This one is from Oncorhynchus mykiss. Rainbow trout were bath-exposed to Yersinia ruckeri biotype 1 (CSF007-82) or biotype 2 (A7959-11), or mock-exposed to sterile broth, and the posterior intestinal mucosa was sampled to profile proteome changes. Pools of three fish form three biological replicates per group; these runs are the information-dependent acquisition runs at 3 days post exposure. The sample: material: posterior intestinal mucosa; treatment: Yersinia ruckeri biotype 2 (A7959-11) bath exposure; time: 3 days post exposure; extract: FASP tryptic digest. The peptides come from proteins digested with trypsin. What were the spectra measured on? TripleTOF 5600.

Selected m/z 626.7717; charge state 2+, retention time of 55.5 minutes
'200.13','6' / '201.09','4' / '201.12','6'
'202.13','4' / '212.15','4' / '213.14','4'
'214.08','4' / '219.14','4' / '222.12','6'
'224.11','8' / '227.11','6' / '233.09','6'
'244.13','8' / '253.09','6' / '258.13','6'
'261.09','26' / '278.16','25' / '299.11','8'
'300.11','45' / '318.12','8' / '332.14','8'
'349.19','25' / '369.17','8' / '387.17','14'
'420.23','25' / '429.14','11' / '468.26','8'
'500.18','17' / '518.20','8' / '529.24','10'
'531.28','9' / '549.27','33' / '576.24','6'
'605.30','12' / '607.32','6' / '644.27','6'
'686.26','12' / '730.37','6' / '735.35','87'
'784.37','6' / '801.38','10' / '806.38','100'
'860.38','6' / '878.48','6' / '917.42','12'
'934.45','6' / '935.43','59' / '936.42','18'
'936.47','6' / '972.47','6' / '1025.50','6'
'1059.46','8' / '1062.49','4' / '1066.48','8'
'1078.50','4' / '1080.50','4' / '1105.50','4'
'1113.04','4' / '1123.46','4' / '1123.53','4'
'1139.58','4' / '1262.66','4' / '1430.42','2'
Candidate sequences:
- EGMEAWEAAMK, 99%
Modifications: none
Elemental formula: C53H81N13O18S2
Monoisotopic mass: 1251.5264 Da
Error: +2.0 ppm
Explained intensity: 61%
Cleavages seen: 8 of 10
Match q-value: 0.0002
Neutral mass: 1251.529 Da
Residues the ladder does not order: E1-G2, M10-K11
Fragment assignments: 278.16 [y2] | 349.19 [y3] | 420.23 [y4] | 549.27 [y5] | 735.35 [y6] | 806.38 [y7] | 935.43 [y8] | 1066.48 [y9] | 318.12 [b3] | 917.42 [y8-H2O] | 1105.50 [y10-H2O] | 300.11 [b3-H2O] | 429.14 [b4-H2O] | 500.18 [b5-H2O] | 686.26 [b6-H2O] | 201.09 [int(EA)] | 387.17 [int(EAW)]